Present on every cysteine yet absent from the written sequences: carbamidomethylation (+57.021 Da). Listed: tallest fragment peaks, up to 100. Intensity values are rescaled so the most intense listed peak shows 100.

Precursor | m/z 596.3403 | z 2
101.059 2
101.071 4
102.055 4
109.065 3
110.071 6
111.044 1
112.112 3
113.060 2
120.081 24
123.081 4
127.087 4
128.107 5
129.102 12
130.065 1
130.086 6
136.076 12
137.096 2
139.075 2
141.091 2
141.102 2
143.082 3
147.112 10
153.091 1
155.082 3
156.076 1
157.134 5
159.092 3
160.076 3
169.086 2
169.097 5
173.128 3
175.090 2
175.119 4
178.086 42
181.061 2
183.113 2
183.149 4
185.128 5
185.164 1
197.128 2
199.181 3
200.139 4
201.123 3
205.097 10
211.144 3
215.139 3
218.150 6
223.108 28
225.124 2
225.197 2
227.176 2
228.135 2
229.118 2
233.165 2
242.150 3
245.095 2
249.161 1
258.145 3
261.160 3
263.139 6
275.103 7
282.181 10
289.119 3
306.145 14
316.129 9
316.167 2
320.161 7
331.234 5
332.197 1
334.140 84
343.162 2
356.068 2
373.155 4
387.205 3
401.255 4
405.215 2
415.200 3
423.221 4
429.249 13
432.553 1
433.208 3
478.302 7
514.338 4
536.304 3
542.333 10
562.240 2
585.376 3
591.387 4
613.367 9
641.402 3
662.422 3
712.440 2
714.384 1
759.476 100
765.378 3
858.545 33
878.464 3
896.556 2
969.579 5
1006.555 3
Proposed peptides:
1. (ac)-YQVPALFLAK, probability 0.85
Theoretical neutral mass: 1190.6699 Da; Precursor mass error: -3.3 ppm; Matched intensity: 69%; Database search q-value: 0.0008; Residues whose order the peaks leave open: Y1-Q2
Peak assignments: 147.112 (y1) | 218.150 (y2) | 331.234 (y3) | 478.302 (y4) | 591.387 (y5) | 662.422 (y6) | 759.476 (y7) | 858.545 (y8) | 334.140 (b2) | 433.208 (b3) | 714.384 (b6) | 129.102 (y1-H2O) | 130.086 (y1-NH3) | 200.139 (y2-H2O) | 201.123 (y2-NH3) | 969.579 (y9-NH3) | 316.129 (b2-H2O) | 415.200 (b3-H2O) | 178.086 (a1) | 306.145 (a2) | 405.215 (a3) | 141.102 (int PA-CO) | 157.134 (int AL-CO) | 169.097 (int PA) | 185.128 (int AL) | 197.128 (int VP) | 228.135 (int QV) | 233.165 (int LF-CO) | 261.160 (int LF) | 282.181 (int PAL) | 332.197 (int ALF) | 429.249 (int PALF) | 542.333 (int PALFL) | 613.367 (int PALFLA) | 101.071 (Imm-Q) | 120.081 (Imm-F) | 136.076 (Imm-Y)

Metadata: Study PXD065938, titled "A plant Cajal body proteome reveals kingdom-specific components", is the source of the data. The sample was obtained from Nicotiana benthamiana. Conditions of this sample: material: leaf nuclear fractions and isolated Cajal bodies; extract: fluorescence-activated sorted nuclei and particles, crosslink reversed; method: label-free, Orbitrap Exploris 480, top20 HCD; pooled peak list. Proteolytic enzyme: trypsin. The peak lists were processed by MaxQuant, which moves fragments of known charge to their 1+ m/z.